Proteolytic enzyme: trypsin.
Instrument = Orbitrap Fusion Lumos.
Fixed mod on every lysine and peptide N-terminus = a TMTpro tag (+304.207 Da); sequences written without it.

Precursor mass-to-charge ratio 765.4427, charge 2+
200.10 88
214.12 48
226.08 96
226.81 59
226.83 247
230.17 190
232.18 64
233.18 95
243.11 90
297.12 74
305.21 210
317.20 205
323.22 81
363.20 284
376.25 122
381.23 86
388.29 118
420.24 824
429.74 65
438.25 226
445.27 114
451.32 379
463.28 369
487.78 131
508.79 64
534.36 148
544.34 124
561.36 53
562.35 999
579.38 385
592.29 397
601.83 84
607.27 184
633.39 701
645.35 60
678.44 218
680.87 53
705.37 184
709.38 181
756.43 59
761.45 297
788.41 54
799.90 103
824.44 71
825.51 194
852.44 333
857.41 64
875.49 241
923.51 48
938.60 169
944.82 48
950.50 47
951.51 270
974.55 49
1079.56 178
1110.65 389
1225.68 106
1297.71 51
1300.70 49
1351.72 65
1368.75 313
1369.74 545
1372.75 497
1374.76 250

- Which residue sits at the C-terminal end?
  K, that is, lysine.

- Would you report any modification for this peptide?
  Yes, this peptide has deamidation on N1.

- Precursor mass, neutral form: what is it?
  1528.871 Da, the result of (m/z minus 1.00728) times 2.

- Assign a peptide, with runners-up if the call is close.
  N[Deamidated]GDIFVQK (confident, 99%)

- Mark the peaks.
  - 305.21: whole tag
- 420.24: b1
- 451.32: y1
- 561.36: y2-H2O
- 562.35: y2-NH3
- 579.38: y2
- 592.29: b3
- 678.44: y3
- 705.37: b4
- 756.43: precursor-H2O(2+)
- 824.44: a5
- 825.51: y4
- 852.44: b5
- 923.51: a6
- 938.60: y5
- 951.51: b6
- 1079.56: b7
- 1110.65: y7

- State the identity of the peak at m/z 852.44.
  The identity of the m/z 852.44 peak is b5: the first 5 residues (NGDIF), charge 1+.

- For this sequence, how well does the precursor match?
  The m/z should be 765.4446 in theory, so the error is -2.5 ppm.